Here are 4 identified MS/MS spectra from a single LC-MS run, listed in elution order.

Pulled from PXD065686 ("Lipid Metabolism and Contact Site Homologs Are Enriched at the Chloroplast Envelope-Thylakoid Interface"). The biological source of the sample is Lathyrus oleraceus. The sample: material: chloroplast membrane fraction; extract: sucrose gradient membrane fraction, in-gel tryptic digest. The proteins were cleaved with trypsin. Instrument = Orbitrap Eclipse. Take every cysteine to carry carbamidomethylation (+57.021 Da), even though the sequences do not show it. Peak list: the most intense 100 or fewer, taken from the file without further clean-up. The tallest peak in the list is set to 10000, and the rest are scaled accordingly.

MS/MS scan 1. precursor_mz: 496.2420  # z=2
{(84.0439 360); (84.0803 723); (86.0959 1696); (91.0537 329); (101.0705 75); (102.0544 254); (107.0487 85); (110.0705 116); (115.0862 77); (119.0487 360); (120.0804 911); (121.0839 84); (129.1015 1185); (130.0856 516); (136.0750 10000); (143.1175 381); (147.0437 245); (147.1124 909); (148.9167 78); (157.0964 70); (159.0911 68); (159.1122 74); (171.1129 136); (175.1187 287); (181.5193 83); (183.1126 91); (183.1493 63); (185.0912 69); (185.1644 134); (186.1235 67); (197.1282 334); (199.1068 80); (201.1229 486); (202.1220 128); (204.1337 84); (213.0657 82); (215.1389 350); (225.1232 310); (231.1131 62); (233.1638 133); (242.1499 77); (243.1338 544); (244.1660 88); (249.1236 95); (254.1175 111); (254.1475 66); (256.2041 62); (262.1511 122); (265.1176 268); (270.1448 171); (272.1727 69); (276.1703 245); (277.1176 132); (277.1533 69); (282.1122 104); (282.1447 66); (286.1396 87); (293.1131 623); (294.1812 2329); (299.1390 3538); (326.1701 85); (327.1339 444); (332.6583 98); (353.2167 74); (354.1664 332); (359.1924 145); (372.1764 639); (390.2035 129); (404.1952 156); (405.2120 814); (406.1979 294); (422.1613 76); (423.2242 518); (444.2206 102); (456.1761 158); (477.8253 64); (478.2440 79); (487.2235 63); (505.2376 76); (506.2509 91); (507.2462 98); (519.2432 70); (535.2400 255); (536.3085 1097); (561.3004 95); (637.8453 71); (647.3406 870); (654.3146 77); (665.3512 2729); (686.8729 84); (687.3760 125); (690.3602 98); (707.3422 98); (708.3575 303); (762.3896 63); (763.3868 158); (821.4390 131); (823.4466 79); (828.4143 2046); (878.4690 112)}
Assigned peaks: y(1) +K at 147.11; y(2) +F at 294.18; y(3) +E at 423.22; y(4) +L at 536.31; y(5) +E at 665.35; y(6) +Y at 828.41; b(2) +YY at 327.13; b(3) +E at 456.18; y(1)-H2O at 129.10; y(1)-NH3 at 130.09; y(2)-H2O at 276.17; y(2)-NH3 at 277.15; y(3)-H2O at 405.21; y(3)-NH3 at 406.20; y(5)-H2O at 647.34; a(2) at 299.14; int EL-CO at 215.14; int EL-H2O at 225.12; int EL at 243.13; int EF-CO at 249.12; int YE-CO at 265.12; int EF at 277.12; int YE at 293.11; int ELE-H2O at 354.17; int ELE at 372.18; int LEF at 390.20; int ELEF at 519.24; int YELE at 535.24; imm E-H2O at 84.04; imm K-NH3 at 84.08; imm L/I at 86.10; imm E at 102.05; imm F at 120.08; imm Y at 136.08; imm F M+1 at 121.08
Peptide matches:
1. YYELEFK [high]
Modified residues: none | Matched intensity: 82% | Protein's organism: Pisum sativum

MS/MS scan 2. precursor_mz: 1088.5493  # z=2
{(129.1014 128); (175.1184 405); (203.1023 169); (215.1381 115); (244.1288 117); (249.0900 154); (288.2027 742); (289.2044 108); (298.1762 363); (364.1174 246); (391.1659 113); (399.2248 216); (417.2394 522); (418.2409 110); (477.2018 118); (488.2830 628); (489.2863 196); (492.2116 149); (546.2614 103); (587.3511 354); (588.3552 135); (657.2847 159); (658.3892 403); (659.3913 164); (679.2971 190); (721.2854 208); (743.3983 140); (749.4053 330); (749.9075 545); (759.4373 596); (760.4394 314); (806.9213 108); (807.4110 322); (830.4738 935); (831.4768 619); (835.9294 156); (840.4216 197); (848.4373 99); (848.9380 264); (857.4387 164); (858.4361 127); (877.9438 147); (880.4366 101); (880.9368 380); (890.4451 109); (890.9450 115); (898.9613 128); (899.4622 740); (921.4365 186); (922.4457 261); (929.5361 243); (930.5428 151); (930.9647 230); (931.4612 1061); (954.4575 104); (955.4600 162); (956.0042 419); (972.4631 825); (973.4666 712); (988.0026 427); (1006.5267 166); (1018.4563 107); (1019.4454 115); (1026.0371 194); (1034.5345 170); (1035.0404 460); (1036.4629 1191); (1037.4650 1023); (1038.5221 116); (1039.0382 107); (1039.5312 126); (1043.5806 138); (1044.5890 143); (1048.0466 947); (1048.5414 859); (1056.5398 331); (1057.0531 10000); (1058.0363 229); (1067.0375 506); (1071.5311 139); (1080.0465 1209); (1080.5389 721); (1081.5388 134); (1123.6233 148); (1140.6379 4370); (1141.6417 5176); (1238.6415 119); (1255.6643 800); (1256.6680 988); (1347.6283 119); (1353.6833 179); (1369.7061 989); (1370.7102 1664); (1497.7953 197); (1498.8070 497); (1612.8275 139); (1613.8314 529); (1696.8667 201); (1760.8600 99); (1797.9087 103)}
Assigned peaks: y(1) +R at 175.12; y(2) +L at 288.20; y(4) +AE at 488.28; y(5) +V at 587.35; y(6) +A at 658.39; y(7) +T at 759.44; y(8) +A at 830.47; y(9) +V at 929.54; y(10) +N at 1043.58; y(11) +P at 1140.64; y(12) +D at 1255.66; y(13) +N at 1369.71; y(14) +K at 1497.80; y(14)++ at 749.41; y(15) +D at 1612.83; y(15)++ at 806.92; y(17)++ +TM(ox) at 930.96; b(2) +TT at 203.10; b(4) +IT at 417.24; b(6) +M(ox)D at 679.30; b(8) +KN at 921.44; b(9) +D at 1036.46; b(17)++ at 880.44; y(12)-NH3 at 1238.64; y(17)-CH4SO++ at 898.96; y(17)-NH3++ at 922.45; b(3)-H2O at 298.18; b(4)-H2O at 399.22; b(5)-H2O at 546.26; b(7)-CH4SO at 743.40; b(8)-CH4SO at 857.44; b(9)-CH4SO at 972.46; b(9)-H2O at 1018.46; b(9)-NH3 at 1019.45; precursor-NH3++ at 1080.05; int ATA at 244.13; int TM(ox)D at 364.12; int M(ox)DK at 391.17; int ITM(ox)D at 477.20; int TM(ox)DK at 492.21; y(2) M+1 at 289.20; b(4) M+1 at 418.24; y(4) M+1 at 489.29; y(5) M+1 at 588.36; y(6) M+1 at 659.39; y(14)++ M+1 at 749.91; y(7) M+1 at 760.44; y(8) M+1 at 831.48; b(8)-CH4SO M+1 at 858.44; y(9) M+1 at 930.54; b(9)-CH4SO M+1 at 973.47; b(9) M+1 at 1037.47; y(10) M+1 at 1044.59; precursor-NH3++ M+1 at 1080.54; y(11) M+1 at 1141.64; y(12) M+1 at 1256.67
Peptide matches:
1. TTITM(ox)DKNDPNVATAVAELR [high]
Modified residues: oxidation on M5 | Matched intensity: 56% | Protein's organism: Pisum sativum

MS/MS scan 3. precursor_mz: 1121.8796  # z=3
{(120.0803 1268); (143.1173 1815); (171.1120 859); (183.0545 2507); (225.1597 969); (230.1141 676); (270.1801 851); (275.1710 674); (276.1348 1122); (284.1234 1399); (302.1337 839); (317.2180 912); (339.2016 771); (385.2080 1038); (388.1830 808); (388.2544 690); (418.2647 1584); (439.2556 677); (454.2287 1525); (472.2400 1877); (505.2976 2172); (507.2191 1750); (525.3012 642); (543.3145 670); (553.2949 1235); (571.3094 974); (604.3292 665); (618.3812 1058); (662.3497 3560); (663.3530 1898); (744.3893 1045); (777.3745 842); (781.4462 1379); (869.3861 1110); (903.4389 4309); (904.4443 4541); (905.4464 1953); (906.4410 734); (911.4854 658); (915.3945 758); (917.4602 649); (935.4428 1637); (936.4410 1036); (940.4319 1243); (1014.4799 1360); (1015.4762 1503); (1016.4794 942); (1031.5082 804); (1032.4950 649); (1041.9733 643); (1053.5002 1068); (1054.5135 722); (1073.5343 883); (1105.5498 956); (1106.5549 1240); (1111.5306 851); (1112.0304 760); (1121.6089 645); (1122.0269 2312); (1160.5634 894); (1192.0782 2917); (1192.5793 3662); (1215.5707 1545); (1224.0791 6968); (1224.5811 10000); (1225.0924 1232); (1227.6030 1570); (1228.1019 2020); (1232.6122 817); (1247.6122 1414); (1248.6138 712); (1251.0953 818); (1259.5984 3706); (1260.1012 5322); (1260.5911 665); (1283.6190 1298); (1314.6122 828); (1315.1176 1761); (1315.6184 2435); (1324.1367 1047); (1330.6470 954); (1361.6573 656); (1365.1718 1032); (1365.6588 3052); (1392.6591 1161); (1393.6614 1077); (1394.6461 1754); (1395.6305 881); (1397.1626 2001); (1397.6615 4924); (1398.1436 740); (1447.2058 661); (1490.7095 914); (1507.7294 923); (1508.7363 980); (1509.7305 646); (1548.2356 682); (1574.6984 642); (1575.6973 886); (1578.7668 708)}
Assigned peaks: y(3) +GLK at 317.22; y(4) +T at 418.26; y(5) +S at 505.30; y(6) +L at 618.38; y(7) +Y at 781.45; y(11) at 1247.61; y(12) +M(ox) at 1394.65; y(13) +I at 1507.73; y(14) +A at 1578.77; y(20)++ at 1111.53; y(22)++ +PQ at 1224.08; y(23)++ +A at 1259.60; y(25)++ +FQ at 1397.16; b(2) +GL at 171.11; b(3) +V at 270.18; b(4) +D at 385.21; b(5) +S at 472.24; b(6) +V at 571.31; b(9) +FQA at 917.46; y(12)-CH4SO at 1330.65; y(13)-NH3 at 1490.71; y(22)-CH4SO++ at 1192.08; y(22)-NH3++ at 1215.57; y(23)-CH4SO++ at 1227.60; y(23)-NH3++ at 1251.10; y(24)-H2O++ at 1314.61; y(24)-NH3++ at 1315.12; b(5)-H2O at 454.23; b(6)-H2O at 553.29; a(2) at 143.12; a(6) at 543.31; int AGT at 230.11; int VDS-H2O at 284.12; int VDS at 302.13; imm F at 120.08; y(20)++ M+1 at 1112.03; y(22)-CH4SO++ M+1 at 1192.58; y(22)++ M+1 at 1224.58; y(22)++ M+2 at 1225.09; y(23)-CH4SO++ M+1 at 1228.10; y(11) M+1 at 1248.61; y(23)++ M+1 at 1260.10; y(24)-NH3++ M+1 at 1315.62; y(25)++ M+1 at 1397.66; y(13) M+1 at 1508.74; y(13) M+2 at 1509.73
Peptide matches:
1. GLVDSVFQAPQNAGTHYAIM(ox)SSYEYLSTGLK [high]
Modified residues: oxidation on M20 | Matched intensity: 56% | Protein's organism: Pisum sativum
Further peaks fit a co-eluting peptide: ITLSVTQTKPETGEVIGVFESIQPSDTDLGAK [z=3] - y(3) at 275.17; y(4) at 388.25; y(6) at 604.33; y(9) at 903.44

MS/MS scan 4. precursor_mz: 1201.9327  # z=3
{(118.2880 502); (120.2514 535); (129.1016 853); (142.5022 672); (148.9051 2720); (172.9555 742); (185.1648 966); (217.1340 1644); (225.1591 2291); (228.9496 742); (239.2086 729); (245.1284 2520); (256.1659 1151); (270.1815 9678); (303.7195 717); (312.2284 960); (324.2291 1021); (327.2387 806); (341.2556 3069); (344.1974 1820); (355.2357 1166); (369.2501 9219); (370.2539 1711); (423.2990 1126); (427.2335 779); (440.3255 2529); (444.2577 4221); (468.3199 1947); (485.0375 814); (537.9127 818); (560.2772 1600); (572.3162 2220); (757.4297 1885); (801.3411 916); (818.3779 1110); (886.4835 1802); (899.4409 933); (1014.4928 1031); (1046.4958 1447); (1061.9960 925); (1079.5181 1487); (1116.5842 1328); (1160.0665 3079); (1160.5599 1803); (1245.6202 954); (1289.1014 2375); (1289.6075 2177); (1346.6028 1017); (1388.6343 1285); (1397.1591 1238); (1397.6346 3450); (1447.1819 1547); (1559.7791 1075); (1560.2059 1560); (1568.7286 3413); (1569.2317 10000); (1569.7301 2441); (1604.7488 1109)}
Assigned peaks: y(4) at 444.26; y(5) +Q at 572.32; y(7) +GK at 757.43; y(8) +E at 886.48; y(10) +TE at 1116.58; y(11) +E at 1245.62; y(14) +ETE at 1604.75; y(18)++ at 1062.00; y(20)++ +PV at 1160.07; y(23)++ +GNS at 1289.10; y(24)++ +D at 1346.60; y(25)++ +T at 1397.16; y(28)++ +PFV at 1568.73; b(3) +GVL at 270.18; b(4) +V at 369.25; b(5) +V at 468.32; y(4)-NH3 at 427.23; y(25)-NH3++ at 1388.63; y(28)-NH3++ at 1560.21; a(2) at 129.10; a(4) at 341.26; a(5) at 440.33; int PF-CO at 217.13; int PF at 245.13; int VLV at 312.23; int VPF at 344.20; int PFVTD at 560.28; b(4) M+1 at 370.25; y(20)++ M+1 at 1160.56; y(23)++ M+1 at 1289.61; y(28)++ M+1 at 1569.23; y(28)++ M+2 at 1569.73
Peptide matches:
1. GVLVVPFVTDGNSPVLEFEETEETEEGKQPATR [fairly high]
Modified residues: none | Matched intensity: 73% | Protein's organism: Pisum sativum